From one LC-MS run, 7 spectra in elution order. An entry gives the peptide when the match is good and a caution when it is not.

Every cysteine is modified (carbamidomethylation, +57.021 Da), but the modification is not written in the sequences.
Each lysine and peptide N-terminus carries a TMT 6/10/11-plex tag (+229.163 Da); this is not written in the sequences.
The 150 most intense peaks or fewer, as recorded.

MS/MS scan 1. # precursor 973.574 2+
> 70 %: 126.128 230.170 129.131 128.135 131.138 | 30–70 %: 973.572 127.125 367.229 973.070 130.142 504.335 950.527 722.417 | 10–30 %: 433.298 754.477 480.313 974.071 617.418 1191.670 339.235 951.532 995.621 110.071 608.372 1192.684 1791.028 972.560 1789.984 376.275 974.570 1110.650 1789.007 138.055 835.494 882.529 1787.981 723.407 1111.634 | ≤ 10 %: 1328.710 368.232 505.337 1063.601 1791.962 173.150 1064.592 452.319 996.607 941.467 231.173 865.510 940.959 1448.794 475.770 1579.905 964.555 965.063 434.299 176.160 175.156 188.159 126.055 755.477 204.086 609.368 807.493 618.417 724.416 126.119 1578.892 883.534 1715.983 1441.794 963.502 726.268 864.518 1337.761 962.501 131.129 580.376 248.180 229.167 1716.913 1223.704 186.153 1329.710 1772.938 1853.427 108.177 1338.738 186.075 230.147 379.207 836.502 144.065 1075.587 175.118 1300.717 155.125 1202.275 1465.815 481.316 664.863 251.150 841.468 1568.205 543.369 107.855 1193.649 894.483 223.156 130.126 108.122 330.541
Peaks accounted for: immonium H (110.071), tag reporter (126.119), tag reporter (126.128), tag reporter (127.125), tag reporter (128.135), tag reporter (129.131), tag reporter (130.142), tag reporter (131.138), internal HL-CO (223.156), intact tag (230.170), intact tag 13C (231.173), internal HL (251.150), a1 (339.235), b1 (367.229), b1 13C (368.232), y1 (376.275), internal IQH (379.207), y2 (433.298), y2 13C (434.299), a2 (452.319), b6(2+) (475.770), b2 (480.313), b2 13C (481.316), y3 (504.335), y3 13C (505.337), a3 (580.376), b3 (608.372), y4 (617.418), y4 13C (618.417), b9(2+) (664.863), b4 (722.417), y5 (754.477), y5 13C (755.477), b5 (835.494), b5 13C (836.502), y6-NH3 (865.510), y6 (882.529), y6 13C (883.534), b6 (950.527), b6 13C (951.532), prec-NH3(2+) (964.555), prec-NH3(2+) 13C (965.063), prec(2+) (973.070), prec(2+) 13C (973.572), prec(2+) 13C2 (974.071), prec(2+) 13C3 (974.570), y7 (995.621), b7 (1063.601), y8 (1110.650), b8 (1191.670), b9 (1328.710), b9 13C (1329.710), y10 (1337.761), b10 (1441.794), y11-NH3 (1448.794), y11 (1465.815), y12 (1578.892), y12 13C (1579.905)
Candidates:
- HIQNIDIQHLAGK selected as M+1	99%
PTMs: only the fixed ones
Matched intensity: 82%
Cleavages seen: 12 of 12
Stretches of unproven order: none

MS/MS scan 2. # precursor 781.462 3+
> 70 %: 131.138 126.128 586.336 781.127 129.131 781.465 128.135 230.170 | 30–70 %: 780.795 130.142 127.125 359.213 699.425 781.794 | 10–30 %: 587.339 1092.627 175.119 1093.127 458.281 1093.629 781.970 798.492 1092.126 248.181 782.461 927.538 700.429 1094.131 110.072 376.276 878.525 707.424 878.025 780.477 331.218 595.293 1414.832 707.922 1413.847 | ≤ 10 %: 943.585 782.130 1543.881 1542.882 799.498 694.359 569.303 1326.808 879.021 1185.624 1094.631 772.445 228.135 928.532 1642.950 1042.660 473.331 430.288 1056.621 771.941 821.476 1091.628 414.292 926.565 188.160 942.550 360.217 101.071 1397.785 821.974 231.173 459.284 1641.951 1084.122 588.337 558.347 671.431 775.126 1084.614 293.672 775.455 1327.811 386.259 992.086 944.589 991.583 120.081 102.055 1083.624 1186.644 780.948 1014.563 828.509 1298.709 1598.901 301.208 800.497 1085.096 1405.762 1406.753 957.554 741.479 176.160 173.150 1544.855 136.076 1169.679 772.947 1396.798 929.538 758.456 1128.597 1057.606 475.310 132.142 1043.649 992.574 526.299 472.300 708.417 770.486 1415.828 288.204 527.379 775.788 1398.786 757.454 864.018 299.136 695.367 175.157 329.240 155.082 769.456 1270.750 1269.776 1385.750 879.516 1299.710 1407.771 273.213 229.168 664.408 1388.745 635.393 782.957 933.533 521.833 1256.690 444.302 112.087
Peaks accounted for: immonium E (102.055), immonium R-NH3 (112.087), tag reporter (126.128), tag reporter (127.125), tag reporter (128.135), tag reporter (129.131), tag reporter (130.142), tag reporter (131.138), tag reporter 13C (132.142), y1 (175.119), intact tag (230.170), intact tag 13C (231.173), y2 (288.204), a2 (430.288), b2 (458.281), b2 13C (459.284), b9(2+) (707.424), b9(2+) 13C (707.922), b9(2+) 13C2 (708.417), prec-NH3(3+) (775.126), prec-NH3(3+) 13C (775.455), prec-NH3(3+) 13C2 (775.788), prec(3+) (780.795), prec(3+) 13C (781.127), prec(3+) 13C2 (781.465), prec(3+) 13C3 (781.794), b11(2+) (821.476), b11(2+) 13C (821.974), b12(2+) (878.025), b12(2+) 13C (878.525), b12(2+) 13C2 (879.021), b12(2+) 13C3 (879.516), y9 (927.538), b14-NH3(2+) (933.533), b17(2+) (1083.624), b17(2+) 13C (1084.122), y11 (1169.679), b9-NH3 (1396.798), b9 (1413.847), b11 (1641.951), b11 13C (1642.950)
Candidates:
- LDGEKAVLENNLGAAVLR selected as M+2	30%

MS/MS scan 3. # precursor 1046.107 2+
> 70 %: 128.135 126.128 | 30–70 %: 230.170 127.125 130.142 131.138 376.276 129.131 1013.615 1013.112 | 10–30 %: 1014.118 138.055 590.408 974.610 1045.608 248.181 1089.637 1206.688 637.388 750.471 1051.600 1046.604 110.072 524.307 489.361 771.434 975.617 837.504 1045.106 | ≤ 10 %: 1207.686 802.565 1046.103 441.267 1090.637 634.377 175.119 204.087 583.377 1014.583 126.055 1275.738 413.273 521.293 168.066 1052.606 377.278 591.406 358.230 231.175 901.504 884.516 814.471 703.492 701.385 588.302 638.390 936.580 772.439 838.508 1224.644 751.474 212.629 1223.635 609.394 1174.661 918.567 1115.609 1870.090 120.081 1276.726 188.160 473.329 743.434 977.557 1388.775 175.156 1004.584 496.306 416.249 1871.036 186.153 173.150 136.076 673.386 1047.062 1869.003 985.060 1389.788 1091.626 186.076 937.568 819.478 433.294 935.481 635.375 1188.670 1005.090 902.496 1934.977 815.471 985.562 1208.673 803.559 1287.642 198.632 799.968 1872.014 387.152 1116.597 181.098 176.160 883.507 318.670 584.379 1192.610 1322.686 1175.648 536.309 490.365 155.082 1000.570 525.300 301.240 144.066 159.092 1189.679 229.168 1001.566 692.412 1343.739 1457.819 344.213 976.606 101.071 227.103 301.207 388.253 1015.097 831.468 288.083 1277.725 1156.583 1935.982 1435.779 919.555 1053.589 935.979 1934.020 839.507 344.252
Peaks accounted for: immonium Q (101.071), immonium H (110.072), tag reporter (126.128), tag reporter (127.125), tag reporter (128.135), tag reporter (129.131), tag reporter (130.142), tag reporter (131.138), immonium Y (136.076), y1 (175.119), intact tag (230.170), intact tag 13C (231.175), b1 (358.230), b2 (521.293), b3 (634.377), b3 13C (635.375), b4 (771.434), b4 13C (772.439), b5 (884.516), prec(2+) (1045.608), prec(2+) 13C (1046.103), prec(2+) 13C2 (1046.604), y10-H2O (1091.626), y11-H2O (1188.670), y11-H2O 13C (1189.679), y11 (1206.688), y11 13C (1207.686)
Candidates:
- QYLHLPPEIVPASLQR selected as M+1	60%

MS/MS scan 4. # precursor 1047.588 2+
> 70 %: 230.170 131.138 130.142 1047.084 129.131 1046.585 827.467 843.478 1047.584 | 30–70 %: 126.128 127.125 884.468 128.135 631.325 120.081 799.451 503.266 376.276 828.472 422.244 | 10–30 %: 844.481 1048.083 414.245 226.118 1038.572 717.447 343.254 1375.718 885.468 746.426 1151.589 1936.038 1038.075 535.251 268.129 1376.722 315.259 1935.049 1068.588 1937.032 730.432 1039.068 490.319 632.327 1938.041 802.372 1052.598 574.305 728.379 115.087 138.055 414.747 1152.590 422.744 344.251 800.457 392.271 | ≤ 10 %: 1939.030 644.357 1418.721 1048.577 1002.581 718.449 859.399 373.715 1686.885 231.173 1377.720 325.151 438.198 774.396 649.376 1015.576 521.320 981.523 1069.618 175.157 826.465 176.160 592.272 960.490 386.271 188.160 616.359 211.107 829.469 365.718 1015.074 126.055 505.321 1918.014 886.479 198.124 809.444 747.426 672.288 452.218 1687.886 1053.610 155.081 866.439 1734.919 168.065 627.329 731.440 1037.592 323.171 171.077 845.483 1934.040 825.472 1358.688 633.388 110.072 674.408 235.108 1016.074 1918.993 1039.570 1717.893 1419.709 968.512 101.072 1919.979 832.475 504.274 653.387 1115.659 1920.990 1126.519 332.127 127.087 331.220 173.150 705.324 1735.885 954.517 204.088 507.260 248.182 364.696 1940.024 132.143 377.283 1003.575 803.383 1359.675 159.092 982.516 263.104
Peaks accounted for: immonium F (120.081), tag reporter (126.128), tag reporter (127.125), tag reporter (128.135), tag reporter (129.131), tag reporter (130.142), tag reporter (131.138), tag reporter 13C (132.143), immonium W (159.092), intact tag (230.170), intact tag 13C (231.173), y1 (376.276), y1 13C (377.283), b1 (386.271), y2 (490.319), b7(2+) (574.305), a3 (616.359), b3-NH3 (627.329), b3 (644.357), y4 (717.447), y4 13C (718.449), b4-NH3 (774.396), y5 (832.475), y7 (1002.581), prec-NH3(2+) (1038.075), prec-NH3(2+) 13C (1038.572), prec-NH3(2+) 13C2 (1039.068), prec-NH3(2+) 13C3 (1039.570), prec(2+) (1046.585), prec(2+) 13C (1047.084), prec(2+) 13C2 (1047.584), prec(2+) 13C3 (1048.083), y8 (1115.659), b9-NH3 (1358.688), b9 (1375.718), b9 13C (1376.722), b9 13C2 (1377.720)
Candidates:
- REEFWLGLDNLNK selected as M+2	99%
PTMs: only the fixed ones
Matched intensity: 47%
Cleavages seen: 9 of 12
Stretches of unproven order: F4-W5, N10-L11

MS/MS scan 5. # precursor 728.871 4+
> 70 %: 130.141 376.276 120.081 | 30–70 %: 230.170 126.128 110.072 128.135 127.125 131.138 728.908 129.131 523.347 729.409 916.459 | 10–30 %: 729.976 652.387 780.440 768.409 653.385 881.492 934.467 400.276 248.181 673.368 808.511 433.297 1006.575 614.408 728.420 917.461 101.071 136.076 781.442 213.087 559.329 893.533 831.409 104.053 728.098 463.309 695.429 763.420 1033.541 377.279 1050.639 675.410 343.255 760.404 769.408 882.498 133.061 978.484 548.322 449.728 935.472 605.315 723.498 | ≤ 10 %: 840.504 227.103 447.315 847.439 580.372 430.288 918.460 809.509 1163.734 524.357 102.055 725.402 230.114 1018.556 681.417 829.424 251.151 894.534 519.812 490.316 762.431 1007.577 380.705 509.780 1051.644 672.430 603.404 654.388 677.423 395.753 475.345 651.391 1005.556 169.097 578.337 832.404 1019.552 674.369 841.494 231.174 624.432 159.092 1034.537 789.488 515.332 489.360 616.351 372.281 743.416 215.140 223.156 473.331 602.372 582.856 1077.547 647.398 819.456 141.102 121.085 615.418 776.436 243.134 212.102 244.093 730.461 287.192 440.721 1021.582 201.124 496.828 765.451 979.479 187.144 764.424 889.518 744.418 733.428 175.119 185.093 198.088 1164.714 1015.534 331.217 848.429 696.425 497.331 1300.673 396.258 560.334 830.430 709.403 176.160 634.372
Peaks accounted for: immonium Q (101.071), immonium E (102.055), immonium M (104.053), immonium F (120.081), immonium F 13C (121.085), tag reporter (126.128), tag reporter (127.125), tag reporter (128.135), tag reporter (129.131), tag reporter (130.141), tag reporter (131.138), intact tag (230.170), intact tag 13C (231.174), internal EGG (244.093), b1 (331.217), y1 (376.276), y1 13C (377.279), b2 (430.288), y2 (523.347), b3 (559.329), b3 13C (560.334), b4 (616.351), y3-H2O (634.372), y3 (652.387), y3 13C (653.385), y3 13C2 (654.388), b5 (673.368), b5 13C (674.369), b6 (760.404), y4-H2O (762.431), y4-NH3 (763.420), y4-NH3 13C (764.424), y4 (780.440), y4 13C (781.442), b7-H2O (829.424), b7-H2O 13C (830.430), b7 (847.439), y5 (893.533), y5 13C (894.534), b8-H2O (916.459), b8-H2O 13C (917.461), b8-H2O 13C2 (918.460), b8 (934.467), b8 13C (935.472), b9-H2O (1015.534), y6 (1021.582), b9 (1033.541), b9 13C (1034.537)
Candidates:
- TVEGGSSSVFSMFDQTQIQEFK selected as M+2	98%
PTMs: only the fixed ones
Matched intensity: 52%
Cleavages seen: 15 of 21
Stretches of unproven order: F10-T16

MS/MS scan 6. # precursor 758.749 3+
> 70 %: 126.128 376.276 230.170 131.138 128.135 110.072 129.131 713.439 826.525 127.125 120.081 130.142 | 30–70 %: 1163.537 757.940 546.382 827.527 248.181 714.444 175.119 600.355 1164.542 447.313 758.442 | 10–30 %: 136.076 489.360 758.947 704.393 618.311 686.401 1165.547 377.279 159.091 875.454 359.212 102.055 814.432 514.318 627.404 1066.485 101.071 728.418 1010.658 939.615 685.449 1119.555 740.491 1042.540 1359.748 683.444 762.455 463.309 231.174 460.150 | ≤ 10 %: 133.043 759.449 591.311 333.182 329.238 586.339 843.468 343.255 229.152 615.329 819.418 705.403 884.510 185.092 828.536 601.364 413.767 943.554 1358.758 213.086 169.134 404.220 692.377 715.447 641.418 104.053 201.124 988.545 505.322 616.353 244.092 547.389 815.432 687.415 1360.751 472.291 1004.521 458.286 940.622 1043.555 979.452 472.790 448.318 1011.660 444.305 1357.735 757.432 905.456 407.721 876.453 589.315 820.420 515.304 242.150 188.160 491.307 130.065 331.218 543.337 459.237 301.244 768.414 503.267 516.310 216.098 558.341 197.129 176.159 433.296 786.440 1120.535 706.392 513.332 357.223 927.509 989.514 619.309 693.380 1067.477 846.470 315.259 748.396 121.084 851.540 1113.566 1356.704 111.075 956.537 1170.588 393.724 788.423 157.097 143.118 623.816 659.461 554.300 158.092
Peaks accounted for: immonium E (102.055), tag reporter (126.128), tag reporter (127.125), tag reporter (128.135), tag reporter (129.131), tag reporter (130.142), tag reporter (131.138), immonium C(cam) (133.043), y1-NH3 (158.092), y1 (175.119), intact tag (230.170), intact tag 13C (231.174), internal IAG (242.150), a1 (331.218), b1 (359.212), a2 (444.305), internal PSCD (460.150), b2 (472.291), b3 (543.337), y5 (591.311), b4 (600.355), b4 13C (601.364), a5 (685.449), y6 (704.393), y6 13C (705.403), b5 (713.439), b5 13C (714.444), b5 13C2 (715.447), y7 (819.418), y7 13C (820.420), b6 (826.525), b6 13C (827.527), b6 13C2 (828.536), b7 (939.615), b7 13C (940.622), y8 (979.452), y9 (1066.485), y10 (1163.537), y10 13C (1164.542), y10 13C2 (1165.547)
Candidates:
- EIAGLLLAVPSCDISLTDR selected as M+2	90%
PTMs: only the fixed ones
Matched intensity: 49%
Cleavages seen: 14 of 18
Stretches of unproven order: A8-V9, S15-D18

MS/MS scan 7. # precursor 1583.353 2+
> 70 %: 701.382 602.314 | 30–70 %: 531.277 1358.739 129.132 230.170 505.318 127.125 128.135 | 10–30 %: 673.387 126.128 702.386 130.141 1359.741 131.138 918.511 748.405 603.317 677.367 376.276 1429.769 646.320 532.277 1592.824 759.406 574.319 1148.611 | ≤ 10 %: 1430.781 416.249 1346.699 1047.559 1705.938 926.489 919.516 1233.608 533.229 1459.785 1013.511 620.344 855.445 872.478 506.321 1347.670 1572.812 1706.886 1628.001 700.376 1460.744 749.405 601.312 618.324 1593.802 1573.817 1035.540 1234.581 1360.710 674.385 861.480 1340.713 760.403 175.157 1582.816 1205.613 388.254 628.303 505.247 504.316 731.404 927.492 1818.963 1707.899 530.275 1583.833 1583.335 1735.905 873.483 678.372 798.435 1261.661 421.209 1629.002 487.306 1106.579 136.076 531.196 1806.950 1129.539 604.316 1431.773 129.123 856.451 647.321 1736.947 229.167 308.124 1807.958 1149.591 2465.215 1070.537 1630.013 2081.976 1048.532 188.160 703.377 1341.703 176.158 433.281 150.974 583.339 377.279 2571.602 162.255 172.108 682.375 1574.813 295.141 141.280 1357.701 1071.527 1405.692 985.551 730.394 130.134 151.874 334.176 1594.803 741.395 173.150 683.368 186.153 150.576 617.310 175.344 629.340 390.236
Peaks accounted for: tag reporter (126.128), tag reporter (127.125), tag reporter (128.135), tag reporter (129.132), tag reporter (130.134), tag reporter (130.141), tag reporter (131.138), immonium Y (136.076), intact tag (230.170), internal SGY (308.124), internal GYL (334.176), y1 (376.276), y1 13C (377.279), a1 (388.254), internal YLI (390.236), b1 (416.249), internal SGYL (421.209), y2-H2O (487.306), y2 (505.318), y2 13C (506.321), b2 (531.277), b2 13C (532.277), a3 (574.319), b3 (602.314), b3 13C (603.317), b3 13C2 (604.316), y3 (620.344), a4 (673.387), a4 13C (674.385), y4 (677.367), y4 13C (678.372), b4-H2O (683.368), b4 (701.382), b4 13C (702.386), y5-H2O (730.394), y5-H2O 13C (731.404), y5 (748.405), y5 13C (749.405), b5 (798.435), b6 (855.445), b6 13C (856.451), y6 (861.480), y7 (918.511), y7 13C (919.516), b7 (926.489), b7 13C (927.492), b8 (1013.511), y8 (1047.559), b9 (1070.537), y9 (1148.611), a10 (1205.613), b10 (1233.608), y10 (1261.661), y11-H2O (1340.713), b11 (1346.699), y11 (1358.739), y11 13C (1359.741), y12 (1429.769), y12 13C (1430.781), a12 (1431.773), b12 (1459.785), y13 (1592.824), y14 (1705.938), b14 (1735.905), b15 (1806.950), b15 13C (1807.958)
Candidates:
- WDAVPGASGYLILYAPLTEGLAGDEK selected as M+1	99%
PTMs: only the fixed ones
Matched intensity: 83%
Cleavages seen: 25 of 25
Stretches of unproven order: none

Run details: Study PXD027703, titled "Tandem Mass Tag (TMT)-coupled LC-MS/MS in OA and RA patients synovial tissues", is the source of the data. The sample comes from Homo sapiens. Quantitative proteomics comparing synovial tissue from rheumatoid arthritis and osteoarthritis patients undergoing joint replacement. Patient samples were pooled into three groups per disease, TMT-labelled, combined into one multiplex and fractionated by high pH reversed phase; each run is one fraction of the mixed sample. Sample details: run type: fraction series; material: synovial tissue; mixed groups: rheumatoid arthritis pools and osteoarthritis pools; extract: high pH reversed-phase peptide fraction. Proteins were proteolysed with trypsin. MS2 spectra: HCD, acquired on Q Exactive.